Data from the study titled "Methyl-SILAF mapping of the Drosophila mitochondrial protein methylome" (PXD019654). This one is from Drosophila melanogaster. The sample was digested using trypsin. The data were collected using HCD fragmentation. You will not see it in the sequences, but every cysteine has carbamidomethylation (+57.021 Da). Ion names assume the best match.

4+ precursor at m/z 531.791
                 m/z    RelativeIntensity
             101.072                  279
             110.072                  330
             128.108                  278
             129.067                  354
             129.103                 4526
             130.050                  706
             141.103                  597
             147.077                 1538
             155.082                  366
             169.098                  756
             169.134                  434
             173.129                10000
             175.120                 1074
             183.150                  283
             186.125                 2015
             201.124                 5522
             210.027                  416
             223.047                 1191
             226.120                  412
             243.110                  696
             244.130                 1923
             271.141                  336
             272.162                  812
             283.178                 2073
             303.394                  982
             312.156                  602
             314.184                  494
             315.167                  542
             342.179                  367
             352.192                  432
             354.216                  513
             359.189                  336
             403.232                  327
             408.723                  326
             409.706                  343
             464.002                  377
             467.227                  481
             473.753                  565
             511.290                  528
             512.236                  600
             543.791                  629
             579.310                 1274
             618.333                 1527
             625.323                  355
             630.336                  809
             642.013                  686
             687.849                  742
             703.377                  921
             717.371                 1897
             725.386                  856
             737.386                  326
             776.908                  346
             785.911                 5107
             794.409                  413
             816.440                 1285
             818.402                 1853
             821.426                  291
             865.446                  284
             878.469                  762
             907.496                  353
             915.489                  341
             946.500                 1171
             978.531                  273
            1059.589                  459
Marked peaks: 175.12: y1 +R, 403.23: y3 +VE, 703.38: y6 +GDK, 352.19: y6^2, 818.40: y7 +N(deam), 409.71: y7^2, 946.50: y8 +K, 473.75: y8^2, 1059.59: y9 +I, 630.34: y11^2 +AE, 687.85: y12^2 +D, 737.39: y13^2 +V, 785.91: y14^2 +P, 878.47: y16^2 +GK, 618.33: y17^3 +P, 464.00: y17^4, 642.01: y18^3 +A, 201.12: b2 +SL, 272.16: b3 +A, 315.17: y5-NH3^2, 776.91: y14-H2O^2, 173.13: a2, 141.10: internal AP-CO, 155.08: internal PG, 169.10: internal AP, 186.13: internal GK, 226.12: internal APG, 244.13: internal KN(deam), 283.18: internal PGK, 312.16: internal PVD, 354.22: internal APGK, 512.24: internal PVDAE, 625.32: internal PVDAEI
Possible sequences:
1. SLAPGKPVDAEIKN(deam)GDKVER, probability 99%
Mods: deamidation on N14
Matched intensity: 66%
Bonds covered: 13 of 19
Organism: Drosophila melanogaster